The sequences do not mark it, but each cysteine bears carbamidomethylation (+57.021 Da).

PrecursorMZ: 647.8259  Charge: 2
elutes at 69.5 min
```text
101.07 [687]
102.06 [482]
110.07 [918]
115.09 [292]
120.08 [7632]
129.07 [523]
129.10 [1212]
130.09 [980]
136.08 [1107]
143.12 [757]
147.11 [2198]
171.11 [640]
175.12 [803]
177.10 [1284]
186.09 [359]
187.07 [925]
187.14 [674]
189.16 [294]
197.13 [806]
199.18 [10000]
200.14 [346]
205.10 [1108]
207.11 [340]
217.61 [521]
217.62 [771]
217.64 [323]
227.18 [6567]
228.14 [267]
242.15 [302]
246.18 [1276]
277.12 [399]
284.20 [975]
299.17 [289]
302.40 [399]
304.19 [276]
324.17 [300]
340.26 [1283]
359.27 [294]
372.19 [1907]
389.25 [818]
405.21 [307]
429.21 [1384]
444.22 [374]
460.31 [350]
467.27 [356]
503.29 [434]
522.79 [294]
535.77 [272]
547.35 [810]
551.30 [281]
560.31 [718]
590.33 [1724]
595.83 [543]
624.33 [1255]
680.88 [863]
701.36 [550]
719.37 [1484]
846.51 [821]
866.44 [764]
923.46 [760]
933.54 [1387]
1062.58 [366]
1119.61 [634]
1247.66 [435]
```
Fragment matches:
101.07  imm. Q
102.06  imm. E
120.08  imm. F
129.10  y1-H2O
130.09  y1-NH3
147.11  y1
197.13  a2
207.11  b2-H2O
372.19  b3
389.25  y2
429.21  b4
444.22  internal SNK[GG]
503.29  y3
535.77  y8^2+
590.33  y4
701.36  y5-H2O
719.37  y5
866.44  y6
923.46  y7
Rank 1: [Gln->pyro-Glu]-QIFGFESNK[GG]K - confident
Theoretical neutral mass: 1293.6354 Da | Bonds covered: 8 of 9 | Source protein: Dysferlin (DYSF, O75923) | Taxon: Homo sapiens | Precursor neutral mass: 1293.637 Da | Order taken from the database: Q1-I2

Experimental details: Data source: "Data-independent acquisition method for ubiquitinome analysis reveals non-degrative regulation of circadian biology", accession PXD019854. Material from Homo sapiens was analysed. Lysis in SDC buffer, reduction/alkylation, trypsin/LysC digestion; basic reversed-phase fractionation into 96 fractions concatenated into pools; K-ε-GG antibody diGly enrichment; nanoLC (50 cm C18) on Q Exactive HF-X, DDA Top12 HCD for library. Conditions of this sample: strain: U2OS; material: cells; treatment: MG132 (proteasome inhibitor); dose: 10 µM; time: 4 h; medium: DMEM with 10% fetal bovine serum; extract: diGly (K-ε-GG) antibody enrichment; fraction: pool P2. Protease used: trypsin. The method of fragmentation was HCD.